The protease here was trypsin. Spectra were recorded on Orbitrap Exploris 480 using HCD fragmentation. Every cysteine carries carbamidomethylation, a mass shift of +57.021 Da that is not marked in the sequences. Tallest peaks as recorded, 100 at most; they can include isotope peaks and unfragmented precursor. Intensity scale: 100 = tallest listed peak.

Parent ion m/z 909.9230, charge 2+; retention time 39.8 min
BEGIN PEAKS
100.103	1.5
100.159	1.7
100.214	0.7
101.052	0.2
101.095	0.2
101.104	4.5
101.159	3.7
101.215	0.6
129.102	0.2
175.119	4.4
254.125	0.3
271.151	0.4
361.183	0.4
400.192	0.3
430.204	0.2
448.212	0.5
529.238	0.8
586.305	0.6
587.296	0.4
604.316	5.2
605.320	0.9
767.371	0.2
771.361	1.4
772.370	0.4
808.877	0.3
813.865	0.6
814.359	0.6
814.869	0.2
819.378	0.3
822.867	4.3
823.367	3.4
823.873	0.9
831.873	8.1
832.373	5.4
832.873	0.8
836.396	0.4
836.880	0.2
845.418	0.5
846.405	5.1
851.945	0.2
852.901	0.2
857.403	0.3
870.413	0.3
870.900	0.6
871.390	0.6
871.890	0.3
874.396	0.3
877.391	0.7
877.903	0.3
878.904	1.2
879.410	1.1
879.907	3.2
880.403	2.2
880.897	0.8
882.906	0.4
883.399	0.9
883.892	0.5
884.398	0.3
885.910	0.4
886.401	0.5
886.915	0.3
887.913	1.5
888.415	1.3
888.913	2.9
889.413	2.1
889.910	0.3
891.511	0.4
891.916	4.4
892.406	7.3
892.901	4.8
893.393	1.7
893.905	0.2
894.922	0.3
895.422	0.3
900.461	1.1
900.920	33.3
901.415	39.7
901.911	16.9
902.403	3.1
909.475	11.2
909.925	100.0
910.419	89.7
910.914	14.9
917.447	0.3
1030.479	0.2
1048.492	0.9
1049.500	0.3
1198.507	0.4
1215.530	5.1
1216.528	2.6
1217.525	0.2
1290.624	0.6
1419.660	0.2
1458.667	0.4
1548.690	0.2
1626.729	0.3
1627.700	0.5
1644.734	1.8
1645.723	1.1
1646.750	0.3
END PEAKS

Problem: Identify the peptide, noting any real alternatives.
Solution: NREEIEMPTDSRGER (prob. 99%)

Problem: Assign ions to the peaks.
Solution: y1 at 175.119, b2-NH3 at 254.125, b2 at 271.151, y3 at 361.183, b3 at 400.192, internal SRGE at 430.204, b4 at 529.238, y5-H2O at 586.305, y5-NH3 at 587.296, y5 at 604.316, y5 isotope at 605.320, b6 at 771.361, b6 isotope at 772.370, b14-H2O^2 at 813.865, b14^2 at 822.867, b14^2 isotope at 823.367, b14^2 2nd isotope at 823.873, y14^2 at 852.901, p-H2O^2 at 900.920, p-H2O^2 isotope at 901.415, p-H2O^2 2nd isotope at 901.911, p^2 at 909.925, p^2 isotope at 910.419, p^2 2nd isotope at 910.914, y8 at 917.447, y9-H2O at 1030.479, y9 at 1048.492, y9 isotope at 1049.500, b10-NH3 at 1198.507, b10 at 1215.530, b10 isotope at 1216.528, b10 2nd isotope at 1217.525, y11 at 1290.624, y12 at 1419.660, b12 at 1458.667, y13 at 1548.690, b14-H2O at 1626.729, b14-NH3 at 1627.700, b14 at 1644.734

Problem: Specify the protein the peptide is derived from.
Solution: DEAD-box ATP-dependent RNA helicase RhpA (cshA, A0A6N2WZ30, Bacteroides intestinalis), residues 446 to 460 (other genes whose proteins hold it: 5).

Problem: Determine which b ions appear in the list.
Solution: b2, b3, b4, b6, b10, b12 and b14.